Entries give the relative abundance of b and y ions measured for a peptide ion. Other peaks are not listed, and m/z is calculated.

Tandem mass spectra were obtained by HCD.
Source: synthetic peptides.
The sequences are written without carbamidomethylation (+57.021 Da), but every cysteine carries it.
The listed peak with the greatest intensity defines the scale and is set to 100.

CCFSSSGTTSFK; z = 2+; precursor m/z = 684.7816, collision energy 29
147.11/7 "y1"
294.18/8 "y2"
321.07/69 "b2"
381.21/9 "y3"
468.14/22 "b3"
482.26/8 "y4"
555.17/5 "b4"
583.31/2 "y5"
604.77/5 "y11++"
640.33/12 "y6"
727.36/23 "y7"
814.39/43 "y8"
901.43/83 "y9"
1048.49/100 "y10"
1208.53/10 "y11"

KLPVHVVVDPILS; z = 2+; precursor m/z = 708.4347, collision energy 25
219.13/29 "y2"
242.19/5 "b2"
429.27/20 "y4"
438.31/2 "b4"
494.30/15 "b9++"
542.83/79 "b10++"
544.30/5 "y5"
575.37/3 "b5"
599.37/100 "b11++"
655.91/82 "b12++"
674.43/11 "b6"
742.43/3 "y7"
773.50/6 "b7"
872.57/10 "b8"
978.56/1 "y9"
987.60/26 "b9"
1084.65/5 "b10"
1174.68/4 "y11"
1197.74/24 "b11"

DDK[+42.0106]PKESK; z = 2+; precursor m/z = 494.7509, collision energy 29
147.11/15 "y1"
231.06/6 "b2"
234.14/61 "y2"
363.19/7 "y3"
379.72/58 "y6++"
401.17/42 "b3"
437.24/39 "y7++"
491.28/3 "y4"
588.34/100 "y5"
755.36/35 "b6"
758.44/15 "y6"
842.39/6 "b7"

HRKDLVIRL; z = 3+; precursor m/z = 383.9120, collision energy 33
132.10/6 "y1"
147.59/7 "b2++"
211.63/21 "b3++"
269.15/100 "b4++"
288.20/48 "y2"
294.17/12 "b2"
325.69/22 "b5++"
375.22/20 "b6++"
401.29/75 "y3"
422.26/5 "b3"
431.77/4 "b7++"
500.36/88 "y4"
506.83/21 "y8++"
537.29/33 "b4"
613.44/40 "y5"
650.37/11 "b5"
728.47/9 "y6"
749.44/4 "b6"
856.56/5 "y7"

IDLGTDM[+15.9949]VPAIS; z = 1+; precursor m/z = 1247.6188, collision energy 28
219.13/3 "y2"
229.12/3 "b2"
342.20/3 "b3"
387.22/42 "y4"
486.29/9 "y5"
500.27/6 "b5"
615.30/27 "b6"
762.33/64 "b7"
861.40/100 "b8"
906.42/2 "y9"
958.46/2 "b9"
1019.51/2 "y10"
1029.49/16 "b10"
1142.58/15 "b11"

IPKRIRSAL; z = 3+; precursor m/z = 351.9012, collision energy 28
422.28/5 "y7++"
461.80/1 "b8++"
470.81/100 "y8++"

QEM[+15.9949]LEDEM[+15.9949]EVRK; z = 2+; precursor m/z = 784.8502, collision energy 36
147.11/12 "y1"
258.11/68 "b2"
303.21/58 "y2"
402.28/82 "y3"
405.14/45 "b3"
461.72/4 "y7++"
518.23/3 "b4"
526.24/11 "y8++"
531.32/36 "y4"
582.78/9 "y9++"
656.30/16 "y10++"
678.36/34 "y5"
807.40/71 "y6"
922.43/100 "y7"
1051.47/99 "y8"
1164.56/57 "y9"
1311.59/12 "y10"

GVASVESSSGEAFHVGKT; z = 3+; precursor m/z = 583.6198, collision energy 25
157.10/7 "b2"
228.13/4 "b3"
248.16/3 "y2"
305.18/9 "y3"
315.17/40 "b4"
404.25/6 "y4"
414.23/15 "b5"
473.24/4 "y9++"
516.76/4 "y10++"
541.31/9 "y5"
543.28/4 "b6"
560.28/14 "y11++"
603.79/43 "y12++"
668.31/100 "y13++"
688.38/6 "y6"
717.85/64 "y14++"
761.36/8 "y15++"
796.88/12 "y16++"
945.48/7 "y9"
1032.51/7 "y10"

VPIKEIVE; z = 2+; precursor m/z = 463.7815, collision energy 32
148.06/91 "y1"
197.13/16 "b2"
247.13/25 "y2"
284.18/2 "b5++"
310.21/3 "b3"
340.72/18 "b6++"
414.25/100 "y7++"
438.31/6 "b4"
489.26/2 "y4"
567.35/22 "b5"
617.35/27 "y5"
680.43/63 "b6"
730.43/21 "y6"
779.50/8 "b7"
827.49/18 "y7"

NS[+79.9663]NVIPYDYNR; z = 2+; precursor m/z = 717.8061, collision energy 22
282.05/1 "b2"
396.09/1 "b3"
452.23/2 "y3"
495.16/22 "b4"
567.25/2 "y4"
608.24/18 "b5"
730.32/1 "y5"
827.37/100 "y6"
940.45/21 "y7"
1039.52/2 "y8"
1153.56/1 "y9"

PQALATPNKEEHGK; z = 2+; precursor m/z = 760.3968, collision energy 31
204.13/16 "y2"
226.12/100 "b2"
297.16/90 "b3"
341.19/27 "y3"
410.24/44 "b4"
470.24/14 "y4"
481.28/24 "b5"
582.32/18 "b6"
599.28/9 "y5"
612.32/4 "y11++"
647.84/27 "y12++"
658.83/9 "b12++"
687.34/17 "b13++"
711.87/26 "y13++"
727.37/4 "y6"
841.42/6 "y7"
938.47/98 "y8"
1039.52/62 "y9"
1050.56/6 "b10"
1110.55/67 "y10"
1179.60/15 "b11"
1223.64/39 "y11"
1294.68/62 "y12"
1316.66/9 "b12"

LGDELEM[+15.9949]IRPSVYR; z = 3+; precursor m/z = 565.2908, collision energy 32
171.11/13 "b2"
175.12/7 "y1"
286.14/8 "b3"
389.22/3 "y6++"
415.18/3 "b4"
445.76/3 "y7++"
519.28/6 "y8++"
583.80/18 "y9++"
621.34/7 "y5"
640.34/26 "y10++"
704.87/23 "y11++"
762.38/38 "y12++"
790.89/100 "y13++"